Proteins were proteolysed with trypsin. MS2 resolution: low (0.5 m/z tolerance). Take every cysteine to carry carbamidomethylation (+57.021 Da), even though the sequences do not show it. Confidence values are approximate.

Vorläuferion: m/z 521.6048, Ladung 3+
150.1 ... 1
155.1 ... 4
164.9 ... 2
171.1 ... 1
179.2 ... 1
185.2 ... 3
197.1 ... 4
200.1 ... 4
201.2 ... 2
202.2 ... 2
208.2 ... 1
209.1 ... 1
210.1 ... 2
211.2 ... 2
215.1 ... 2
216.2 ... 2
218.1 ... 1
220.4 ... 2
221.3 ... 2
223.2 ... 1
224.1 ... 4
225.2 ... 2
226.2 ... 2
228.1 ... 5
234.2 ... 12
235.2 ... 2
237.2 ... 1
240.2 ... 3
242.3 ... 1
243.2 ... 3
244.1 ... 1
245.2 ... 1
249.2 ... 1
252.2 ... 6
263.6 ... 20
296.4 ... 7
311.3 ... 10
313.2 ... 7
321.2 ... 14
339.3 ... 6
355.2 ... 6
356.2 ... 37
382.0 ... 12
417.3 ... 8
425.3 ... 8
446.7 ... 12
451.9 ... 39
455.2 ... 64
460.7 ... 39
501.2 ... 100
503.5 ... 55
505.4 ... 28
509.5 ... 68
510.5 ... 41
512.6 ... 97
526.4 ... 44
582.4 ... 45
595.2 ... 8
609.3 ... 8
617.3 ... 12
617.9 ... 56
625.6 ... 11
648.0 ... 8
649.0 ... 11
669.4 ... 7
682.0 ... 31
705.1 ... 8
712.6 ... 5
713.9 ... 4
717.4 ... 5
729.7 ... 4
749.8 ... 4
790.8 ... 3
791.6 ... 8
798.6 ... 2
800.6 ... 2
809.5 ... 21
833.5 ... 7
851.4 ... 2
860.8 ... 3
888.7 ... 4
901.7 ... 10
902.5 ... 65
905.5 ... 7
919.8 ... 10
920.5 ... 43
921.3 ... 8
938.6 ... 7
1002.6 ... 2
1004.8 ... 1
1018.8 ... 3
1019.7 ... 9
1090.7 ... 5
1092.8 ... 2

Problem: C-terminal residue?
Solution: Lysine [K].

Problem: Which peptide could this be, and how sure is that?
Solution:
1. EAQAEADK(+8)SVAVSNK(+8) 0.99

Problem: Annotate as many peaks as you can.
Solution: y4 455.2, y12^2+ 617.9, y11^2+ 582.4, y5 526.4, y3 356.2, y13^2+ 682.0, y5^2+ 263.6, y6 625.6, b3-H2O 311.3, y8^2+ 425.3, b8-H2O^2+ 417.3, b12-H2O^2+ 595.2, b13^2+ 648.0, b14^2+ 705.1, b9 938.6, y6^2+ 313.2, y2-NH3 252.2, y3-NH3 339.3, y7 712.6, y4^2+ 228.1, b11-H2O 1090.7, y14^2+ 717.4, y1 155.1, b8 851.4